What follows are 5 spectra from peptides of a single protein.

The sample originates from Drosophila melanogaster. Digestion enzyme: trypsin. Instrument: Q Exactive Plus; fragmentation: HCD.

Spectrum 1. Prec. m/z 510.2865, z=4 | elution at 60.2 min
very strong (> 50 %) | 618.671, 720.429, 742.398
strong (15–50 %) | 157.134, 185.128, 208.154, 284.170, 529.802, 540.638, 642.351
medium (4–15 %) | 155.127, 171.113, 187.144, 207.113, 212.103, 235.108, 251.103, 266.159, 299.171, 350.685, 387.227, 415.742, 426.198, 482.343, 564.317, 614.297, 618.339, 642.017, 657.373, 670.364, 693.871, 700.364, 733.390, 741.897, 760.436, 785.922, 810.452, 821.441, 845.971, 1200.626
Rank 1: LAYAK(+8.01)PNVDTPR(+10.01)PAIEEK(+8.01), secure
Annotation:
742.40: y13++
618.67: y16+++
642.35: y17+++
157.13: a2
185.13: b2
529.80: y9++
540.64: y14+++
208.15: AK(+8.01) internal
284.17: y2
207.11: y3++
299.17: y5++
266.16: y2-H2O
810.45: y14++
155.13: y1
235.11: AY internal
733.39: y13-H2O++
845.97: y15++
564.32: y15+++
693.87: y12++
212.10: PN internal
426.20: PNVD internal

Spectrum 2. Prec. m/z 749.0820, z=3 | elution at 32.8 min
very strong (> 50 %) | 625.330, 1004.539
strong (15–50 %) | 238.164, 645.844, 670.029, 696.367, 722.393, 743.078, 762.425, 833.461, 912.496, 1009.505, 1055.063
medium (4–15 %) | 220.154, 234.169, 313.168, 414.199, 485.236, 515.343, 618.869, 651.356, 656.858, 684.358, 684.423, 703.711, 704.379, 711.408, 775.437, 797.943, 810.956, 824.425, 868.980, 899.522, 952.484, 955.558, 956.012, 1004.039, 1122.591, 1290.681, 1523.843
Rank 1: K(+8.01)TPSSAAAPK(+8.01)PAIGQQAPASGQR(+10.01), secure
Annotation:
1004.54: y21++
625.33: y6
743.08: precursor-H2O+++
670.03: y21+++
1009.51: y10
696.37: y7
645.84: y13++
762.43: y15++
238.16: b2
722.39: b8
1055.06: y22++
912.50: y19++
833.46: y17++
824.43: y8
810.96: b17++
1290.68: y13
485.24: PSSAAA internal
797.94: y16++
703.71: y22+++
234.17: PK(+8.01) internal
956.01: y20++
868.98: y18++
220.15: b2-H2O
704.38: b8-H2O
955.56: b10
775.44: b16++
1122.59: y11
952.48: y9
313.17: y6++
1523.84: y15
651.36: b7
515.34: PK(+8.01)PAI internal
618.87: b13++
414.20: PSSAA internal
711.41: b15++

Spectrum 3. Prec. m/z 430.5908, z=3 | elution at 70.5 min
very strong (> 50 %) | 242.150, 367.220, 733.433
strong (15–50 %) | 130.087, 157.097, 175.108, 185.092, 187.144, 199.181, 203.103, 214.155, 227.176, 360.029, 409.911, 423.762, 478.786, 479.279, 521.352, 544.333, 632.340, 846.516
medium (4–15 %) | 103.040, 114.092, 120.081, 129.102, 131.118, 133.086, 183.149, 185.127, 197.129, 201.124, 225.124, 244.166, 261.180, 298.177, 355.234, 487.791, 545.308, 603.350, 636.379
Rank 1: TTIQLPDSLK(+8.01)R(+10.01), secure
Annotation:
733.43: y6
242.15: IQ internal
367.22: y6++
175.11: a2
203.10: b2
479.28: y8-NH3++
423.76: y7++
846.52: y7
478.79: y8-H2O++
214.16: IQ-CO internal
544.33: y9++
185.09: b2-H2O
521.35: y4
185.13: y1
487.79: y8++
201.12: SL internal
261.18: y4++
636.38: y5
298.18: b3-H2O
355.23: IQL internal

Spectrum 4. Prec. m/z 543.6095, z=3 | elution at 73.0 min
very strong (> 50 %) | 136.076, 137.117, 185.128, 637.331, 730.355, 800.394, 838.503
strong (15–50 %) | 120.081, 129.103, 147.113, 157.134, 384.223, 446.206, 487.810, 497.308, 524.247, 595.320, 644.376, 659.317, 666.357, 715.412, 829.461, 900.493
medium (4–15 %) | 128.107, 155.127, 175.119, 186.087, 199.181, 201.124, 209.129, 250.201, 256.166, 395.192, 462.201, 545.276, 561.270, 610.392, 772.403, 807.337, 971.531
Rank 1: HESLGLYVANVM(+15.99)NR(+10.01), secure
Annotation:
136.08: imm. Y
185.13: y1
800.39: b7
637.33: b6
730.36: y6
659.32: y5
666.36: y6-CH4SO
524.25: b5
446.21: y3
384.22: VANV internal
595.32: y5-CH4SO
545.28: y4
772.40: a7

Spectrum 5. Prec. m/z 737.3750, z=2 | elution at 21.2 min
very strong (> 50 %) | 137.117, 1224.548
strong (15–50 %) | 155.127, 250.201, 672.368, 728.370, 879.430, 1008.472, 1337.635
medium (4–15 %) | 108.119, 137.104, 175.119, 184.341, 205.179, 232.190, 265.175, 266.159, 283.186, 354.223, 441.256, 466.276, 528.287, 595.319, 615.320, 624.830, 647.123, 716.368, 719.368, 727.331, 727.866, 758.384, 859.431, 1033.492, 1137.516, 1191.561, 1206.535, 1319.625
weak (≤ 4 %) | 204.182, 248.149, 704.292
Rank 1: K(+8.01)LSEEYTSSSAQK(+8.01), secure
Annotation:
137.12: y1-H2O
1224.55: y11
728.37: precursor-H2O++
1337.64: y12
250.20: b2
155.13: y1
879.43: y8
1008.47: y9
716.37: y7
1137.52: y10
1319.63: b12
266.16: y2-NH3
1191.56: b11
615.32: y6
283.19: y2
595.32: b5
265.18: y2-H2O
528.29: y5
466.28: b4
859.43: b7
441.26: y4
354.22: y3
1033.49: b9
758.38: b6
232.19: b2-H2O
1206.54: y11-H2O

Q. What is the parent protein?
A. CP60 (Map60, Q24147).

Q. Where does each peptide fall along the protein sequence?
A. LAYAKPNVDTPRPAIEEK (151-168), KTPSSAAAPKPAIGQQAPASGQR (200-222), TTIQLPDSLKR (228-238), KLSEEYTSSSAQK (239-251), HESLGLYVANVMNR (400-413).

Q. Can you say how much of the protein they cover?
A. 79/440 residues (18%).